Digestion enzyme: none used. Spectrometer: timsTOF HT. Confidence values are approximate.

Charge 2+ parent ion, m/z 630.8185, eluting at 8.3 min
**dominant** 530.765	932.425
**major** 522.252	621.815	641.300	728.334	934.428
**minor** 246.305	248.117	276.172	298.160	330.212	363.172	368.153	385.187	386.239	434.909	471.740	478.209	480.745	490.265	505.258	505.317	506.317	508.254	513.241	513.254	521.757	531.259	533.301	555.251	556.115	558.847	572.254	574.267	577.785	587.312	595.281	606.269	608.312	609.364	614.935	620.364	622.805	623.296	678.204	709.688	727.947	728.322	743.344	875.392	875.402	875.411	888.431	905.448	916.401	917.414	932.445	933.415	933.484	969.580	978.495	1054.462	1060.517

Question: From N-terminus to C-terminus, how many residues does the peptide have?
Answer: Number of residues: 11.

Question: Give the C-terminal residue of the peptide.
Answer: H, histidine.

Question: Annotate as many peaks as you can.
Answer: 385.187 y3 | 513.241 y4 | 641.300 y5 | 728.334 y6 | 875.402 y7 | 932.425 y8 | 1060.517 y9 | 530.765 y9(2+) | 587.312 y10(2+) | 386.239 b4 | 533.301 b5 | 368.153 y3-17 | 623.296 y5-18 | 521.757 y9-18(2+) | 522.252 y9-17(2+) | 480.745 b9-17(2+) | 505.317 a5 | 621.815 prec-18(2+)

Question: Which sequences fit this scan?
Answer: SLKGFSQQTQH
Assignment confidence: high
Alternative assignments: nothing close

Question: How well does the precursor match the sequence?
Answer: The error is -2.7 ppm, given a calculated m/z of 630.8202.